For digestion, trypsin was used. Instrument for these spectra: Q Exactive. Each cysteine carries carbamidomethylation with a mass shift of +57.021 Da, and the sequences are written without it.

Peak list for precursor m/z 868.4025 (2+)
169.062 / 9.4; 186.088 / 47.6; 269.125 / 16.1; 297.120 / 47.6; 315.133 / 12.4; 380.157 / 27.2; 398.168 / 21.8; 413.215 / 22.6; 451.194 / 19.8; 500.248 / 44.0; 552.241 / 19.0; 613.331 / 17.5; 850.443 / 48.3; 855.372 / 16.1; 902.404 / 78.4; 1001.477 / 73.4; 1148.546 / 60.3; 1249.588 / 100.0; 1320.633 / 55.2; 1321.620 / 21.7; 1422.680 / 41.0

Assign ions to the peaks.
b2-H2O+ 169.062
internal GQ 186.088
b3-H2O+ 297.120
b3+ 315.133
b4-H2O+ 398.168
y3+ 413.215
y4+ 500.248
y5+ 613.331
y7+ 902.404
y8+ 1001.477
y9+ 1148.546
y10+ 1249.588
y11+ 1320.633

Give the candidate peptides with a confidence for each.
1) EGQTATFVCELSHEK: 99%

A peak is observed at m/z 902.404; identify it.
m/z 902.404 represents y7+, namely the last 7 residues (CELSHEK), charge 1+.

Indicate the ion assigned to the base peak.
The ion at m/z 1249.588 is y10+, corresponding to the last 10 residues (TFVCELSHEK), charge 1+.

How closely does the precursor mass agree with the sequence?
A theoretical m/z of 868.4014 puts the error at +1.2 ppm.

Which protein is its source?
Titin (Ttn, A2ASS6), residues 13376 to 13390.